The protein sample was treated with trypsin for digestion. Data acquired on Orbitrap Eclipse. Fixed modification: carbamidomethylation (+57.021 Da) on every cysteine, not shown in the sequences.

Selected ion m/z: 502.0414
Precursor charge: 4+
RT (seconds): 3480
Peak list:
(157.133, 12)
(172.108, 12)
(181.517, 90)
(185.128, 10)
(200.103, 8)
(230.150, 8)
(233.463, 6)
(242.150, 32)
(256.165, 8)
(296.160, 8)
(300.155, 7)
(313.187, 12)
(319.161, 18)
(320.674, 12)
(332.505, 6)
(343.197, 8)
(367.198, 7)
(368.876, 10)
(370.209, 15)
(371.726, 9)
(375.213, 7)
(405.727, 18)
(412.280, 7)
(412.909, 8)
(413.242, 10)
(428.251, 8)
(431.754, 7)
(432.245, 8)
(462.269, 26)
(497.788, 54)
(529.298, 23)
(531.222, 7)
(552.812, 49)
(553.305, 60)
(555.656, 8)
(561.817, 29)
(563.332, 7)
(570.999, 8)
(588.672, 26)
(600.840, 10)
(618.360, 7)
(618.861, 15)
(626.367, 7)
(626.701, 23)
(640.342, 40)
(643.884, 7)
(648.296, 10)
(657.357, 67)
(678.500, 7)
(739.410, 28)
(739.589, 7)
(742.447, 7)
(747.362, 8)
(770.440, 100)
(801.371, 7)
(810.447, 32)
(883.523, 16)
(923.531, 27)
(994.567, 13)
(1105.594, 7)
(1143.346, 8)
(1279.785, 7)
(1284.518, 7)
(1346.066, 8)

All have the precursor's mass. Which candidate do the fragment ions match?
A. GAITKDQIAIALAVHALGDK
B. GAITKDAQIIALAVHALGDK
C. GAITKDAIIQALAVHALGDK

Answer: C (GAITKDAIIQALAVHALGDK).

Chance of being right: 99%
Identified fragments: 319.161 -> y3 | 432.245 -> y4 | 640.342 -> y6 | 320.674 -> y6^2 | 739.410 -> y7 | 370.209 -> y7^2 | 810.447 -> y8 | 405.727 -> y8^2 | 923.531 -> y9 | 462.269 -> y9^2 | 994.567 -> y10 | 497.788 -> y10^2 | 561.817 -> y11^2 | 618.360 -> y12^2 | 588.672 -> y17^3 | 626.367 -> y18^3 | 242.150 -> b3 | 343.197 -> b4 | 657.357 -> b7 | 770.440 -> b8 | 883.523 -> b9 | 1105.594 -> y11-NH3 | 552.812 -> y11-H2O^2 | 553.305 -> y11-NH3^2 | 742.447 -> a8 | 157.133 -> internal AI-CO | 172.108 -> internal QA-CO | 185.128 -> internal AI | 200.103 -> internal QA | 230.150 -> internal TK | 256.165 -> internal ALA | 300.155 -> internal DAI | 313.187 -> internal IQA | 413.242 -> internal DAII | 428.251 -> internal KDAI